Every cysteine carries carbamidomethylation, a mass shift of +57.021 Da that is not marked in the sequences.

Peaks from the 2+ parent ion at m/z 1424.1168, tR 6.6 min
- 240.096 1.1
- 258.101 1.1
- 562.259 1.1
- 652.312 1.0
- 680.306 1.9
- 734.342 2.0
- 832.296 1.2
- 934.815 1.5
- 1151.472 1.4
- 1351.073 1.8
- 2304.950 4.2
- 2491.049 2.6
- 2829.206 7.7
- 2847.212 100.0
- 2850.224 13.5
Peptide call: (ac)-SQVWHNSNSQSNDVATSNDATGSNER
Assignment confidence: 60%
Assigned peaks:
- 240.10: b2-H2O
- 562.26: y5
- 680.31: b5
- 734.34: y7
- 1151.47: y11
- 1351.07: y25-NH3++
- 2304.95: y22
- 2491.05: y23
- 2847.21: precursor

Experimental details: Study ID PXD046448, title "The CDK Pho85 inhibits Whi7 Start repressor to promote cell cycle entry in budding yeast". The sample was prepared from Saccharomyces cerevisiae. Sample conditions: genotype: wild type; method: TiO2 phospho enrichment, timsTOF Flex ddaPASEF. Proteolysis: trypsin.